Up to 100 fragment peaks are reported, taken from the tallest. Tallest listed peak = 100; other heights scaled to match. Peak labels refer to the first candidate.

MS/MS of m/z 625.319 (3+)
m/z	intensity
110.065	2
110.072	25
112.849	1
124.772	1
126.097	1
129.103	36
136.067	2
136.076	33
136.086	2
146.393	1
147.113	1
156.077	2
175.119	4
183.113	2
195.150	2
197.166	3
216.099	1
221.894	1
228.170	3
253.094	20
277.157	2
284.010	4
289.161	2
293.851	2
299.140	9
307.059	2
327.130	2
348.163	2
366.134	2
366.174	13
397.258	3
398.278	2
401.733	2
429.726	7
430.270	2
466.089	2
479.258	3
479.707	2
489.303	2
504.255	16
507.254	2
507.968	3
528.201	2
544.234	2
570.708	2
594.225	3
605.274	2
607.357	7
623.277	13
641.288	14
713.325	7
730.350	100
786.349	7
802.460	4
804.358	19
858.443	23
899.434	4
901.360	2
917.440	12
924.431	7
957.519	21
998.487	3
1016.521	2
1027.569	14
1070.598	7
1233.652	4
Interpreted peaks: y6 = 730.350, immonium Y = 136.076, immonium H = 110.072, y7 = 858.443, y8 = 957.519, b2 = 253.094, b7 = 804.358, y4 = 504.255, b6 = 641.288, b6-H2O = 623.277, b8 = 917.440, y6-NH3 = 713.325, y9 = 1070.598, y7^2+ = 429.726, b7-H2O = 786.349, y1 = 175.119, b8-H2O = 899.434, y10 = 1233.652, y8^2+ = 479.258, b9-H2O = 998.487, VK internal = 228.170, b9 = 1016.521, b5 = 528.201, IY internal = 277.157, y2 = 289.161, NT internal = 216.099
Assignment: HDTSSIYLVKPENTNR, very high
Mods: none; Molecular formula: C80H128N24O28; Monoisotopic mass: 1872.9330 Da; Share of listed intensity explained: 70%; Protein match: Angiopoietin-related protein 2 (ANGPTL2, Q9UKU9); Position in protein: 286-301; Protein's organism: Homo sapiens; Neutral mass: 1872.935 Da; Stretches of unproven order: H1-D2, T3-S5, P11-E12, N13-T14

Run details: Taxonomy: Homo sapiens. Peptide fragmentation: HCD.